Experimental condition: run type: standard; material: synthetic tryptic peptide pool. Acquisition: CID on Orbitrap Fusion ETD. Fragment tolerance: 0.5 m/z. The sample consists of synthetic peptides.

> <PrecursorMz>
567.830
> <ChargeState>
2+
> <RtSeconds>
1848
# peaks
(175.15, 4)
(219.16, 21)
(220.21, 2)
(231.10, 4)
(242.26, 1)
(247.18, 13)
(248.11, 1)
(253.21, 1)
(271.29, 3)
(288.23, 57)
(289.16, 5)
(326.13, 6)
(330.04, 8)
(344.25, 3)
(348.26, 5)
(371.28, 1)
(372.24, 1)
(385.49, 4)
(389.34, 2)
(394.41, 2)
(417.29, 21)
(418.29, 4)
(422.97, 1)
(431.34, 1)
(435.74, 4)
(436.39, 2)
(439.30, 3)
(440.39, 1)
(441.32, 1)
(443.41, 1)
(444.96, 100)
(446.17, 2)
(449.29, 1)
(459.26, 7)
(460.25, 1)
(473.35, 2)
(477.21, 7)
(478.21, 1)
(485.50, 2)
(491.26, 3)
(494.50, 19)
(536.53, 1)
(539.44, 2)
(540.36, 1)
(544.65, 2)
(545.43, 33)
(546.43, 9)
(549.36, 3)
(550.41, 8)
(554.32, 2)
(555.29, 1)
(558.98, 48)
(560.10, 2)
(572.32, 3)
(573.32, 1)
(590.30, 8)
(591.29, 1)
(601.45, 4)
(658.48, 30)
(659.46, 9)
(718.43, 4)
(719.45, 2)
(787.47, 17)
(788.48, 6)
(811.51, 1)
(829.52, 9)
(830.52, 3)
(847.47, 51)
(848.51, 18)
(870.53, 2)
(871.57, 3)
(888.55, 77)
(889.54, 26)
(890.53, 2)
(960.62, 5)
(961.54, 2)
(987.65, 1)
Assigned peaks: y7++ = 444.96; y7+ = 888.55; y2+ = 288.23; b7+ = 847.47; precursor-H2O++ = 558.98; y4+ = 545.43; y5+ = 658.48; y7+ isotope = 889.54; a2+ = 219.16; y3+ = 417.29; y8++ = 494.50; b7+ isotope = 848.51; y6+ = 787.47; b2+ = 247.18; y5+ isotope = 659.46; b7-H2O+ = 829.52; y4+ isotope = 546.43; y5++ = 330.04; b5+ = 590.30; b4+ = 477.21; b4-H2O+ = 459.26; y6+ isotope = 788.48; b3+ = 348.26; b8+ = 960.62; b6+ = 718.43; y3+ isotope = 418.29; y1+ = 175.15; b5-H2O+ = 572.32; y7-NH3+ = 871.57; y2-NH3+ = 271.29; b6+ isotope = 719.45; y7-H2O+ = 870.53; b8+ isotope = 961.54; b4-H2O+ isotope = 460.25; b5-H2O+ isotope = 573.32; b5+ isotope = 591.29; b4+ isotope = 478.21
Candidate: FVTELKELR 99%
Formula: C52H87N13O15
Share of listed intensity explained: 88%
Bonds covered: 8 of 8
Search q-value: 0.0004
Observed mass: 1133.645 Da